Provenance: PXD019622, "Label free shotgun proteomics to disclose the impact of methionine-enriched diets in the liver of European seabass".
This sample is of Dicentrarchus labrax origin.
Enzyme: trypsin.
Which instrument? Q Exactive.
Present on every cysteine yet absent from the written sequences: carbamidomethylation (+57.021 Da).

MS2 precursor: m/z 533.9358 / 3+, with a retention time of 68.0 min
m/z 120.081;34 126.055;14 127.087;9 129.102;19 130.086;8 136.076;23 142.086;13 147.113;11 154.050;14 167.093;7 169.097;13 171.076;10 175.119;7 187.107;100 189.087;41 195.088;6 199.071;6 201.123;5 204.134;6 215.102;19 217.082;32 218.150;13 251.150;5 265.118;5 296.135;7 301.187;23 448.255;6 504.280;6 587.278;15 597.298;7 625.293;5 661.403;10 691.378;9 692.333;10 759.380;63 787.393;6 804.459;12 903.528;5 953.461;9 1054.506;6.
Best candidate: SESEYTVLDKFPGK (99%)
Mods: none
Calculated monoisotopic mass: 1598.7828 Da
Share of listed intensity explained: 57%
Cleavages seen: 8 of 13
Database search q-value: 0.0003
Precursor neutral mass: 1598.786 Da
Order not shown by the fragments: S1-E2, S3-T6, D9-K10
Annotation:
mz,ion
147.113,y1 +K
204.134,y2 +G
301.187,y3 +P
448.255,y4 +F
691.378,y6 +DK
804.459,y7 +L
903.528,y8 +V
217.082,b2 +SE
129.102,y1-18
130.086,y1-17
187.107,y2-17
199.071,b2-18
189.087,a2
201.123,int(TV)
265.118,int(YT)
504.280,int(LDKF)
120.081,imm. F
136.076,imm. Y